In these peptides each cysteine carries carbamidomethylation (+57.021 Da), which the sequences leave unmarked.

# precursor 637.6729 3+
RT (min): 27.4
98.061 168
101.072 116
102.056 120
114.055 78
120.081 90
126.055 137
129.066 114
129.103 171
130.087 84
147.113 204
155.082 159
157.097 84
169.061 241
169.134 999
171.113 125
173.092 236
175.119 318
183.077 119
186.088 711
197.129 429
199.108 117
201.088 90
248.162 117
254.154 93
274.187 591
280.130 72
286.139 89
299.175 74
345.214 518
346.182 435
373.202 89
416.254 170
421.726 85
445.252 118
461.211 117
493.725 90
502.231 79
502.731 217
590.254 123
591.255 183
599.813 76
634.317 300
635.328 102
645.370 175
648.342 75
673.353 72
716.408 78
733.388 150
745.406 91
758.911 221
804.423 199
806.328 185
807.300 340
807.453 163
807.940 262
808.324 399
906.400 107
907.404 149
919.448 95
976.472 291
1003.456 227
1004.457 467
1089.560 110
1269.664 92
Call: EAPPPRPPEAPVQEAPTK (prob. 99%)
PTMs: none
Formula: C85H135N23O27
Calculated mass: 1909.9898 Da
Mass error: +3.7 ppm
Intensity explained: 21%
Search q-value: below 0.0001
Source protein: FHA domain-containing protein (CEP170B, A0ABI7XLB6)
Protein positions: 409-426
Taxon: Felis catus
Matched peaks: 345.214 y3 | 173.092 a2 | 758.911 y14++ | 147.113 y1 | 129.103 y1-H2O | 416.254 y4 | 102.056 a1 | 183.077 b2-H2O | 248.162 y2 | 101.072 Q immonium | 745.406 b7 | 201.088 b2 | 373.202 b7++ | 421.726 b8++ | 130.087 y1-NH3 | 648.342 b6 | 280.130 b3-H2O | 673.353 y6

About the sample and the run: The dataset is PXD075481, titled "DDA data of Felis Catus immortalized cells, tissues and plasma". The sample analysed here came from Felis catus. Resource study building a PeptideAtlas of the domestic cat proteome from immortalized feline cell lines, several tissues and serum using DDA proteomics. Tissues come from a single healthy cat, acquired as technical replicate runs; the aim is identification coverage, not comparison between groups. Recorded for this sample: material: brain tissue; health: healthy. Enzyme: trypsin. Setup: Q Exactive HF, HCD.